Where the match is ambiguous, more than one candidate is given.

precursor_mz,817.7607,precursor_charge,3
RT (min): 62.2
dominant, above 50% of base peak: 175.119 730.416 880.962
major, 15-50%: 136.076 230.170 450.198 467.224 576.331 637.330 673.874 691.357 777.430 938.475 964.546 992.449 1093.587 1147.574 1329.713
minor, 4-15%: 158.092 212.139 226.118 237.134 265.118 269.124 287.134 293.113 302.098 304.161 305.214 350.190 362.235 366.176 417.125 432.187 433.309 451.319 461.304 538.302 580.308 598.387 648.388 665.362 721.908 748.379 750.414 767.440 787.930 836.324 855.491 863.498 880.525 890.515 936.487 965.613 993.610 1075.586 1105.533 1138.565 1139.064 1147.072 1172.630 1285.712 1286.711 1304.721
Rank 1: [+304.2071]-GVDDGEDIPRETLIGIYER (confident)
Modified residues: a TMTpro tag on the N-terminus
Elemental formula: C100[13C]7H172N26[15N]2O37
Calculated monoisotopic mass: 2450.2614 Da
Precursor mass error: -0.4 ppm
Explained intensity: 76%
Bond coverage: 17 of 18
Protein match: IQ motif and SEC7 domain-containing protein 1 (Iqsec1, A0A0G2JUG7)
Assigned peaks:
ion	m/z
Y immonium	136.076
y(1)-NH3	158.092
y(1)	175.119
internal-YE-CO	265.118
y(2)-NH3	287.134
internal-YE	293.113
internal-DGE	302.098
y(2)	304.161
intact tag	305.214
b(1)	362.235
internal-DDGE	417.125
a(2)	433.309
y(3)-NH3	450.198
b(2)	461.304
y(3)	467.224
b(3)	576.331
y(4)	580.308
y(5)	637.330
y(11)-NH3^2	665.362
y(11)^2	673.874
b(4)	691.357
y(12)-NH3^2	721.908
y(12)^2	730.416
b(5)	748.379
y(6)	750.414
y(13)^2	787.930
y(7)	863.498
y(15)^2	880.962
b(15)^2	936.487
y(16)^2	938.475
y(8)	964.546
b(7)	992.449
y(9)-H2O	1075.586
y(9)	1093.587
b(8)	1105.533
y(11)-NH3	1329.713

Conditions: Organism(s): Rattus norvegicus. Recorded for this sample: material: whole brain. Cleavage enzyme: trypsin. Setup: Orbitrap Fusion, HCD.